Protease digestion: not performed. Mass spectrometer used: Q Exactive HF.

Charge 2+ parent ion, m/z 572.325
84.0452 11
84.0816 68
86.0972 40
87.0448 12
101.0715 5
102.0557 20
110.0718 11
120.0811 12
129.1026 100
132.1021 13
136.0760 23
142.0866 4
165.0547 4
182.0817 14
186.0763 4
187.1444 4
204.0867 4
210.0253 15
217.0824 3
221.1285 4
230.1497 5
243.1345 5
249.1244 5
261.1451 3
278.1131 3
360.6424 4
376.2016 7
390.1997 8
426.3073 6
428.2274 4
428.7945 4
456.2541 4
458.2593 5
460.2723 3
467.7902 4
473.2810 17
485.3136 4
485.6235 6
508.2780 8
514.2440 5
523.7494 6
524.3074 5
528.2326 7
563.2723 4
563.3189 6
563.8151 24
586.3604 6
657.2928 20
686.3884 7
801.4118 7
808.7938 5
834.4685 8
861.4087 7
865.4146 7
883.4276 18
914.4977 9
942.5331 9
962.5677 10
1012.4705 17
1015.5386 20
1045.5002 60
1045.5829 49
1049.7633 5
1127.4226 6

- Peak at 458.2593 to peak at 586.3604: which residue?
  The spacing comes out at 128.1011. That corresponds to lysine (K), residue mass 128.0950.

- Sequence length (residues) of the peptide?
  Number of residues: 9.

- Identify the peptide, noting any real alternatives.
    KTIDKKTFY: very high, 99%

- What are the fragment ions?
  84.0816  imm. K-NH3
86.0972  imm. L/I
563.8151  prec-NH3 2+
136.0760  imm. Y
1015.5386  y8
473.2810  b8-NH3 2+
182.0817  y1
120.0811  imm. F
962.5677  b8
914.4977  y7
508.2780  y8 2+
686.3884  y5
801.4118  y6
586.3604  b5
563.3189  prec-H2O 2+
230.1497  b2
458.2593  b4

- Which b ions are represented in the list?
  b2, b4, b5 and b8.

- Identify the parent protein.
  Transcription initiation factor TFIID subunit 7 (TAF7, Q15545), residues 78 to 86.